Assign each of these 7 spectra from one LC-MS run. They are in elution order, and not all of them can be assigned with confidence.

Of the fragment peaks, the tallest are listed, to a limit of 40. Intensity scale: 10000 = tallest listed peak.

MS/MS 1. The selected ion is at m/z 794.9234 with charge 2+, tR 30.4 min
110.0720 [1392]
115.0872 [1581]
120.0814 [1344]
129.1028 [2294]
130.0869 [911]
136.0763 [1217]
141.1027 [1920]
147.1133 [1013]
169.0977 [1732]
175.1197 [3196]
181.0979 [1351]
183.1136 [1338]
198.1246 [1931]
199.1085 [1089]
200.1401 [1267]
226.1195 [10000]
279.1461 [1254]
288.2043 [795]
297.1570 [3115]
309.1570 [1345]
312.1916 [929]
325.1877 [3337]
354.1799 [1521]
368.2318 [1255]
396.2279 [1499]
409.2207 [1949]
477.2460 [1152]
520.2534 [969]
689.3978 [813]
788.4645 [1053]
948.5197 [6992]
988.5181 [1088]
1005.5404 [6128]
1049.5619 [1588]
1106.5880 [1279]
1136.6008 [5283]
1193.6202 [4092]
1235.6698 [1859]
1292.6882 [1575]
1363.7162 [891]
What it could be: not identified
Neutral mass: 1587.832 Da

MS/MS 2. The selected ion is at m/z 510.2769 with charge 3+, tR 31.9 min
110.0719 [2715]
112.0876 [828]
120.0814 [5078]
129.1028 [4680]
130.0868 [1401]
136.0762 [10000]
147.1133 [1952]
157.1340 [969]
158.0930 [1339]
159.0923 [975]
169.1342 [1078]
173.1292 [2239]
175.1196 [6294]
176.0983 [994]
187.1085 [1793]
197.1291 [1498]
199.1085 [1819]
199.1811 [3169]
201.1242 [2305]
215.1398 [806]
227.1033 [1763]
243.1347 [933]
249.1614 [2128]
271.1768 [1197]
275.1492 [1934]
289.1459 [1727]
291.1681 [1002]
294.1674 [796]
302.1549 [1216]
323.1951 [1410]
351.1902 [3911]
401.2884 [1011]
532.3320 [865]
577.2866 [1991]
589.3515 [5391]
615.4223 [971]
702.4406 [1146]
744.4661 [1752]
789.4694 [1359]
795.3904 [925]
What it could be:
* [Carbamidomethyl]-RHPEYSIGMLLR (possible)
* RH[Carbamidomethyl]PEYSIGMLLR (unlikely)
Neutral mass: 1527.809 Da
Fragment ions, taking the likeliest candidate:
* 136.0762 = imm(Y)
* 175.1196 = y(1)
* 589.3515 = y(5)
* 351.1902 = b(2)
* 110.0719 = imm(H)
* 201.1242 = internal SI
* 173.1292 = internal SI-CO
* 577.2866 = b(4)
* 199.1085 = internal PE-CO
* 227.1033 = internal PE
* 289.1459 = b(4)²⁺
* 323.1951 = a(2)
* 789.4694 = y(7)
* 158.0930 = y(1)-NH3
* 302.1549 = internal IGM
* 271.1768 = y(2)-NH3
* 702.4406 = y(6)
* 401.2884 = y(3)
* 176.0983 = b(2)²⁺
* 532.3320 = y(4)
* 112.0876 = imm(R-NH3)

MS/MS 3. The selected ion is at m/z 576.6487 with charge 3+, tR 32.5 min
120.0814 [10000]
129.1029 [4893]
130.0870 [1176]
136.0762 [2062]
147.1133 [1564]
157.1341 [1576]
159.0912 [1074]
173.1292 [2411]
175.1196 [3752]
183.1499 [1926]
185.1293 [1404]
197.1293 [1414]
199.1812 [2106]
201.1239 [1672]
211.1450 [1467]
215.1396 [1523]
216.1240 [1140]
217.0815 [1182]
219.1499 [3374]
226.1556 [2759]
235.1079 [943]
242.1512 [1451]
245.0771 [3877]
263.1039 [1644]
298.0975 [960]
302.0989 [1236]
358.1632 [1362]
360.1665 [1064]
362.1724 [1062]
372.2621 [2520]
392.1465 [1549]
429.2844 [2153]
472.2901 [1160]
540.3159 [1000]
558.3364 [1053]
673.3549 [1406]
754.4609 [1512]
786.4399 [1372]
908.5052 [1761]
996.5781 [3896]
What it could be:
* VFDELQPLIDE[Carbamidomethyl]PKK (unlikely)
* VFDELQPLIDEPK[Carbamidomethyl]K (unlikely)
Neutral mass: 1726.924 Da
Fragment ions, taking the likeliest candidate:
* 120.0814 = imm(F)
* 129.1029 = y(1)-H2O
* 996.5781 = y(8)
* 219.1499 = a(2)
* 372.2621 = y(3)
* 147.1133 = y(1)
* 392.1465 = internal FDE
* 673.3549 = y(5)
* 786.4399 = y(6)
* 358.1632 = internal DEL
* 130.0870 = y(1)-NH3
* 362.1724 = b(3)
* 540.3159 = y(4)-H2O

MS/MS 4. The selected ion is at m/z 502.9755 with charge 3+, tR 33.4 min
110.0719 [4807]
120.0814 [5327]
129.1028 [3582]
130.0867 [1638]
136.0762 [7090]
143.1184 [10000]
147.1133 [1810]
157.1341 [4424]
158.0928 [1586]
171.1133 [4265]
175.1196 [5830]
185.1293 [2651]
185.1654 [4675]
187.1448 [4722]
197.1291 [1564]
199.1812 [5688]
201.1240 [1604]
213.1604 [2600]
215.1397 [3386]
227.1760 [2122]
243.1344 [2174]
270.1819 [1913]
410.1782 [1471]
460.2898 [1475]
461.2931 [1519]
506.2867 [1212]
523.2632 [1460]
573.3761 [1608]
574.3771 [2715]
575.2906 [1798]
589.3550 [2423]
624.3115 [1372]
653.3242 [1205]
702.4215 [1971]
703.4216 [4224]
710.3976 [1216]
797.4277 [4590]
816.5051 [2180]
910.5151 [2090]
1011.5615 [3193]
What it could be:
* GLVLITLSQH[Carbamidomethyl]LQK (likely)
Neutral mass: 1505.905 Da
Fragment ions:
* 143.1184 = a(2)
* 110.0719 = imm(H)
* 797.4277 = y(6)
* 171.1133 = b(2)
* 129.1028 = y(1)-H2O
* 1011.5615 = y(8)
* 910.5151 = y(7)
* 270.1819 = b(3)
* 147.1133 = y(1)
* 130.0867 = y(1)-NH3
* 410.1782 = internal SQH[Carbamidomethyl]
* 523.2632 = internal LSQH[Carbamidomethyl]
* 710.3976 = y(5)
* 506.2867 = y(8)²⁺

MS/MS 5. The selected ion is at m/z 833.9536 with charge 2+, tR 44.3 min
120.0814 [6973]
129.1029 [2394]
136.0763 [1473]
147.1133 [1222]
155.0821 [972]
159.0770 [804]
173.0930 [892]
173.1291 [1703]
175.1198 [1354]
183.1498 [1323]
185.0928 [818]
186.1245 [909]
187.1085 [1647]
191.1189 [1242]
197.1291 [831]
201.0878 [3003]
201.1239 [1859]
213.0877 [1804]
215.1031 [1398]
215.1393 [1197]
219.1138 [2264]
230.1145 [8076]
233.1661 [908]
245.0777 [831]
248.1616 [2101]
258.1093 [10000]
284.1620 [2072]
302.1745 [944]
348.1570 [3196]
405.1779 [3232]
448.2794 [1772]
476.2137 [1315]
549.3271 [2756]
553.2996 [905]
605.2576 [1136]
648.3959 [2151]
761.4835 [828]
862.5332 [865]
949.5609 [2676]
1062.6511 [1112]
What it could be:
* [Carbamidomethyl]-AEFAEISTIVTSLTK (likely)
* AE[Carbamidomethyl]FAEISTIVTSLTK (unlikely)
Neutral mass: 1665.893 Da
Fragment ions, taking the likeliest candidate:
* 258.1093 = b(2)
* 230.1145 = a(2)
* 120.0814 = imm(F)
* 405.1779 = b(3)
* 348.1570 = internal EFA
* 201.0878 = internal AE
* 549.3271 = y(5)
* 949.5609 = y(9)
* 129.1029 = y(1)-H2O
* 219.1138 = internal FA
* 648.3959 = y(6)
* 248.1616 = y(2)
* 284.1620 = internal IST-H2O
* 201.1239 = internal IS
* 448.2794 = y(4)
* 173.1291 = internal IS-CO
* 476.2137 = b(4)
* 191.1189 = internal FA-CO
* 147.1133 = y(1)
* 215.1393 = internal TI
* 605.2576 = b(5)
* 1062.6511 = y(10)
* 302.1745 = internal IST
* 173.0930 = internal AE-CO
* 862.5332 = y(8)
* 197.1291 = internal TI-H2O
* 761.4835 = y(7)

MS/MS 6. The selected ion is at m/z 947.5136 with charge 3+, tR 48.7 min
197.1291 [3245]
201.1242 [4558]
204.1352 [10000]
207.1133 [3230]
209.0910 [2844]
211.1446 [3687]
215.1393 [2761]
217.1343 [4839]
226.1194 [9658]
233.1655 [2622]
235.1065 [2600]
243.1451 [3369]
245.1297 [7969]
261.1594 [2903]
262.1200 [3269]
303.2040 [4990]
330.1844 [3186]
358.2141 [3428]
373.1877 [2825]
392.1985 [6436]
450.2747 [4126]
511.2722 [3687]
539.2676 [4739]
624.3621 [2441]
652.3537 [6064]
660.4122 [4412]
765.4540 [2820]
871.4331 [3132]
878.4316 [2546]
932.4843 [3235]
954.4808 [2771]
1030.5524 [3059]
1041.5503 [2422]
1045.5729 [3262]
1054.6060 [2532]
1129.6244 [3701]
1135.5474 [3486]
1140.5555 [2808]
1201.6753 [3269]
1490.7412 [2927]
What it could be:
* LSFNKPFFFLIIDH[Carbamidomethyl]STDTPLFVGK (unlikely)
* LSFNKPFFFLIID[Carbamidomethyl]HSTDTPLFVGK (unlikely)
Neutral mass: 2839.519 Da
Fragment ions, taking the likeliest candidate:
* 204.1352 = y(2)
* 392.1985 = internal PFF
* 652.3537 = internal PFFFL
* 303.2040 = y(3)
* 539.2676 = internal PFFF
* 201.1242 = b(2)
* 660.4122 = y(6)
* 450.2747 = y(4)
* 358.2141 = internal PLF
* 330.1844 = b(3)-H2O

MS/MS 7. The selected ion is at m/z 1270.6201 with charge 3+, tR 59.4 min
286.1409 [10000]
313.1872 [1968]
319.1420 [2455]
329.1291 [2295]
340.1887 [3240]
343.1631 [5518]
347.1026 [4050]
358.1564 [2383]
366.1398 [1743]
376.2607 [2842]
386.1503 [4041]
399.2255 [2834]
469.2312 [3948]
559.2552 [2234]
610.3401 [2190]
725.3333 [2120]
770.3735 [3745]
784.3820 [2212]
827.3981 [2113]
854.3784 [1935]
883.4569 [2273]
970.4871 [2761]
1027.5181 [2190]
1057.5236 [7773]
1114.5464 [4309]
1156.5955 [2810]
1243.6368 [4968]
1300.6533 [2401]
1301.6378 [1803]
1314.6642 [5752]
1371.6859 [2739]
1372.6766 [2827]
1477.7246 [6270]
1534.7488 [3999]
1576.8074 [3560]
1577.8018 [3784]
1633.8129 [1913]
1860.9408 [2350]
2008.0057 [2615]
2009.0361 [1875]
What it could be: unassigned
Neutral mass: 3808.838 Da

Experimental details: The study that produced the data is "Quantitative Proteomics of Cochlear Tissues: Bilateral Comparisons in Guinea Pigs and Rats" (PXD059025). The study's record names Rattus norvegicus and Cavia porcellus. Conditions of this sample: run type: fraction series; material: cochlea (whole tissue); health: healthy; extract: SDS-PAGE in-gel trypsin digest; fraction: gel slice 4. Protease for the digest: trypsin. Which instrument and fragmentation? Q Exactive and HCD.